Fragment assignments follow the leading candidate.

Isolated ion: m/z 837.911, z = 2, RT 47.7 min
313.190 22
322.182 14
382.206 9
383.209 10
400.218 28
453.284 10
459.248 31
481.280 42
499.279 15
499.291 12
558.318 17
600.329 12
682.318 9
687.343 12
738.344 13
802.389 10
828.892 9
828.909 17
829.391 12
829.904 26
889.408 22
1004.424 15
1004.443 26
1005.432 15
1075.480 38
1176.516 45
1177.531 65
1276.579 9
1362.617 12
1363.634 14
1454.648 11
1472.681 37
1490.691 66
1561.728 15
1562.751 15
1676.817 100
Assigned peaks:
  322.182 y2 +FR
  459.248 y3 +H
  558.318 y4 +V
  802.389 y6 +DE
  889.408 y7 +S
  1004.443 y8 +D
  1075.480 y9 +A
  1176.516 y10 +T
  1362.617 y12 +SV
  1490.691 y13 +Q
  1561.728 y14 +A
  313.190 b3 +LAQ
  400.218 b4 +S
  499.291 b5 +V
  600.329 b6 +T
  1472.681 y13-H2O
  382.206 b4-H2O
  481.280 b5-H2O
  828.909 precursor-H2O 2+
  829.391 precursor-NH3 2+
Likeliest peptide: LAQSVTADSDEVHFR (confidence 0.99)
Molecular formula: C71H111N21O26; Share of listed intensity explained: 58%; Bonds covered: 12 of 14; Residues the ladder does not order: D10-E11, F14-R15

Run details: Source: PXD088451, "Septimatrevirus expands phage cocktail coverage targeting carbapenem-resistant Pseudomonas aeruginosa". Digestion: trypsin. The data come from timsTOF HT.